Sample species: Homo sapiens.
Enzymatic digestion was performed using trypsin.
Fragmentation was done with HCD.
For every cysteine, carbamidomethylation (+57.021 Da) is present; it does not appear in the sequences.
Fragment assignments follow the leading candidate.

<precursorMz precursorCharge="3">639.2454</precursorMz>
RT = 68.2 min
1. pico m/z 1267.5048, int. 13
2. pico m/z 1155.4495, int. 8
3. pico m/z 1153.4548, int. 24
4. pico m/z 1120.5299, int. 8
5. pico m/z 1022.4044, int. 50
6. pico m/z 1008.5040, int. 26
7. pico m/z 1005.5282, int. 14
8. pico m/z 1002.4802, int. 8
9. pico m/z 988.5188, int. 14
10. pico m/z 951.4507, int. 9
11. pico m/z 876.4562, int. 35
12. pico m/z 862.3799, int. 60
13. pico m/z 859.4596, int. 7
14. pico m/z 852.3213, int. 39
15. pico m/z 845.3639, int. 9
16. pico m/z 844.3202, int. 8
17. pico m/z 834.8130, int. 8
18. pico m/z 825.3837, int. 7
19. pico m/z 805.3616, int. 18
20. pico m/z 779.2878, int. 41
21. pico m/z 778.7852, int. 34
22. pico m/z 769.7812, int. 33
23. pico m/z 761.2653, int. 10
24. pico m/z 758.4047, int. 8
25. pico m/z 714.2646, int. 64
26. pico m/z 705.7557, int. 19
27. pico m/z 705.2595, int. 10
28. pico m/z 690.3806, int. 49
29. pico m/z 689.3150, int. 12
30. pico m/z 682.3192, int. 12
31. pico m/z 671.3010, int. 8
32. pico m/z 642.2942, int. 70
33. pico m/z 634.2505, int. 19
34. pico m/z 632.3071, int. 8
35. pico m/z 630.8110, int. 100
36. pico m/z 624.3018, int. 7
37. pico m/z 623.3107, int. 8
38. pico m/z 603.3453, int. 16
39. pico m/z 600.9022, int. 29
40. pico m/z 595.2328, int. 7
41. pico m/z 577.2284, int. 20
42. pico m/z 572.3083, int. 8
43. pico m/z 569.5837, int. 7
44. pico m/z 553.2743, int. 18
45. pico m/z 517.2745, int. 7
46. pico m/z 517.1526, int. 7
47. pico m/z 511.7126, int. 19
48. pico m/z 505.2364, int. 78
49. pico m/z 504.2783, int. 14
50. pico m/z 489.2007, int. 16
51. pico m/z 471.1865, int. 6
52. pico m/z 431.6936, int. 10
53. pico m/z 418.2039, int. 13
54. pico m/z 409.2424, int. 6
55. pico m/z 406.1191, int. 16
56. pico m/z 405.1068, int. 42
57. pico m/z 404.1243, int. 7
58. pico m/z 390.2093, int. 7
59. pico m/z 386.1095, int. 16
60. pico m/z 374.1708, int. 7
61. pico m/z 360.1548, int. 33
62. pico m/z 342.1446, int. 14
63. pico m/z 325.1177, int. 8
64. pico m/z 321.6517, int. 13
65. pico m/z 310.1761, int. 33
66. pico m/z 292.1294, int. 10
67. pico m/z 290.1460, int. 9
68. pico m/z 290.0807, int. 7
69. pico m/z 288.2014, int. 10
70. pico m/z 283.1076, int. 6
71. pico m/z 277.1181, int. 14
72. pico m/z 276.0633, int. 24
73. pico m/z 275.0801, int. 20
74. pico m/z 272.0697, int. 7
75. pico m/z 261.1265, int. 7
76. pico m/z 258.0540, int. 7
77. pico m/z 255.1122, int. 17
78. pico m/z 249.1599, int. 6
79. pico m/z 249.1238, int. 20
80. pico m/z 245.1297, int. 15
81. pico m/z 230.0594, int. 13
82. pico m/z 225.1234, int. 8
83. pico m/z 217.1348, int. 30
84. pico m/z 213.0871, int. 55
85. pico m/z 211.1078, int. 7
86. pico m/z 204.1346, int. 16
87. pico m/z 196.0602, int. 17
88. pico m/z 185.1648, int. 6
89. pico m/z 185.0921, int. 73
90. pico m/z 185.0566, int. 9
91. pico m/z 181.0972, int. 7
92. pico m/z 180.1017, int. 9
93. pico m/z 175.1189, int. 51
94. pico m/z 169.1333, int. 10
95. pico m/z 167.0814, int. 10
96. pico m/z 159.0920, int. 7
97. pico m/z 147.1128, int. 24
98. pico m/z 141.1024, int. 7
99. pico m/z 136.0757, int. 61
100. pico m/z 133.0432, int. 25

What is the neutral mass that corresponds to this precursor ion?
Mass (neutral) 1914.714 Da, computed as (m/z − 1.00728) × 3.

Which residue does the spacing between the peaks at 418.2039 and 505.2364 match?
It works out to 87.0325, which fits serine (S) (residue mass 87.0320).

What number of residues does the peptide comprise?
15 residues in total.

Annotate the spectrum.
175.1189 is y(1) +R | 290.1460 is y(2) +D | 418.2039 is y(3) +Q | 505.2364 is y(4) +S | 642.2942 is y(5) +H | 321.6517 is y(5)++ | 805.3616 is y(6) +Y | 862.3799 is y(7) +G | 431.6936 is y(7)++ | 1022.4044 is y(8) +C | 511.7126 is y(8)++ | 1153.4548 is y(9) +M | 577.2284 is y(9)++ | 1267.5048 is y(10) +N | 634.2505 is y(10)++ | 714.2646 is y(11)++ +C | 778.7852 is y(12)++ +E | 852.3213 is y(13)++ +F | 600.9022 is y(14)+++ +P | 213.0871 is b(2) +DP | 360.1548 is b(3) +F | 489.2007 is b(4) +E | 705.2595 is y(11)-H2O++ | 705.7557 is y(11)-NH3++ | 769.7812 is y(12)-H2O++ | 342.1446 is b(3)-H2O | 471.1865 is b(4)-H2O | 185.0921 is a(2) | 217.1348 is int. PF-CO | 245.1297 is int. PF | 249.1238 is int. FE-CO | 272.0697 is int. EC-H2O | 275.0801 is int. CN | 277.1181 is int. FE | 290.0807 is int. EC | 374.1708 is int. PFE | 386.1095 is int. ECN-H2O | 404.1243 is int. ECN | 406.1191 is int. CNM | 779.2878 is int. PFECNM | 133.0432 is C(cam) immonium | 136.0757 is Y immonium

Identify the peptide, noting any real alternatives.
DPFECNMCGYHSQDR
Conf.: secure, 99%